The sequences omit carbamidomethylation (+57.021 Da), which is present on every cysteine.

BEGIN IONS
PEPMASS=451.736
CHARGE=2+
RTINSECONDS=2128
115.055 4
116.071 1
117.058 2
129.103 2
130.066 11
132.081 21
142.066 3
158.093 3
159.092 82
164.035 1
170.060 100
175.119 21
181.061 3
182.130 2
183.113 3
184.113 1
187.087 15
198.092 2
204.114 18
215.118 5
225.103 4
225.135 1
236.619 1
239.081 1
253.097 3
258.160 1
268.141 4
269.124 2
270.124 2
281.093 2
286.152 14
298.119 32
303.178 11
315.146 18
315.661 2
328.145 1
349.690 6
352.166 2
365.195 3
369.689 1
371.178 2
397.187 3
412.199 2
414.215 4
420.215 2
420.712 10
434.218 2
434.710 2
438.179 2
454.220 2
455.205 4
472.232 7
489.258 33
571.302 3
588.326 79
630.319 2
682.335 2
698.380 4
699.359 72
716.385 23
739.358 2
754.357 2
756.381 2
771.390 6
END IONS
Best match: WQVWQR (confidence 0.99)
Mods: none | Formula: C43H59N13O9 | Share of listed intensity explained: 59% | Protein match: Secretagogin (SCGN, O76038) | Protein positions: 18-23
Interpreted peaks:
ion	m/z
y1-17	158.093
imm(W)	159.092
y1	175.119
y2-17	286.152
b2-17	298.119
y2	303.178
b2	315.146
b3-17	397.187
b3	414.215
y3-17	472.232
y3	489.258
y4-17	571.302
y4	588.326
y5-17	699.359
y5	716.385

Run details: Material from Homo sapiens was analysed. The experiment used HCD for fragmentation.